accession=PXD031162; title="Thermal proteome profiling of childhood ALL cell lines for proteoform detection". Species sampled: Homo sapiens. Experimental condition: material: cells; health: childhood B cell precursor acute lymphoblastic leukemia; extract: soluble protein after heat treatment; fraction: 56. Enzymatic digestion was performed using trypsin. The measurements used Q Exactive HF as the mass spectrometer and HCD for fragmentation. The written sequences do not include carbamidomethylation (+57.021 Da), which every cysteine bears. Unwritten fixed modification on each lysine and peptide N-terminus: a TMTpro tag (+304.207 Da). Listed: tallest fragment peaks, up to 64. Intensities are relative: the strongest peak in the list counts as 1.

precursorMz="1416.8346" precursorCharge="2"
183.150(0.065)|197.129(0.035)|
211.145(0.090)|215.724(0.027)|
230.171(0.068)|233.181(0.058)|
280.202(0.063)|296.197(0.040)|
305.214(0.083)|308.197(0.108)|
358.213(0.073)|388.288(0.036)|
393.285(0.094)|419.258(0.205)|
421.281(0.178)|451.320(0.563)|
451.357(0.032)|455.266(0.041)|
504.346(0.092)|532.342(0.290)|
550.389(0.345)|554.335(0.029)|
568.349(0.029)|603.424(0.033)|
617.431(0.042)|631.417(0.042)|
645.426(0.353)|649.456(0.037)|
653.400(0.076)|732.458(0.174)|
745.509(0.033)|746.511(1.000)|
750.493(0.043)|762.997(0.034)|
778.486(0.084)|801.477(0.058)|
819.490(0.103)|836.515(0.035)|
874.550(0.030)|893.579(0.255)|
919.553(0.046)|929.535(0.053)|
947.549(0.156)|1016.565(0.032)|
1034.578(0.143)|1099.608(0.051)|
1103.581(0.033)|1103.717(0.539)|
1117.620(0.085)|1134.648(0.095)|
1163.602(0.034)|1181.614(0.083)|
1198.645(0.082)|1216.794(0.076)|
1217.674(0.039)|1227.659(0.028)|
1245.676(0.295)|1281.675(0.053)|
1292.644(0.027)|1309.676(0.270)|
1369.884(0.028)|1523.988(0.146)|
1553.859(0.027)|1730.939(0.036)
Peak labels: y(4) 746.511, y(1) 451.320, y(7) 1103.717, b(3) 645.426, y(2) 550.389, b(9)-CH4SO 1245.676, b(2) 532.342, b(9) 1309.676, y(5) 893.579, b(1) 419.258, int. PPII 421.281, b(4) 732.458, b(6) 947.549, y(11) 1523.988, b(7) 1034.578, int. PPI 308.197, b(5) 819.490, a(2) 504.346, int. PI 211.145, b(8)-CH4SO 1117.620, b(8) 1181.614, whole tag 305.214, int. PLFPVV 653.400, y(8) 1216.794, int. PLF 358.213, int. PI-CO 183.150, b(5)-H2O 801.477, a(9) 1281.675, b(6)-H2O 929.535, a(6) 919.553, a(3) 617.431, int. PPIIPL 631.417, int. PLFP 455.266, int. PVV 296.197, y(3) 649.456, int. PV 197.129, b(8)-H2O 1163.602, b(7)-H2O 1016.565, int. PLFPV 554.335, b(9)-NH3 1292.644
Likeliest peptide: NILSSQSM(ox)QPPIIPLFPVVK
Estimated probability: 0.99
Modified residues: oxidation on M8
Formula: C119[13C]14H220N26[15N]4O34S
Monoisotopic mass: 2831.6480 Da
Share of listed intensity explained: 85%
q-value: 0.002
Protein match: Rap guanine nucleotide exchange factor 6 (RAPGEF6, Q8TEU7)
Protein's organism: Homo sapiens
Neutral mass: 2831.655 Da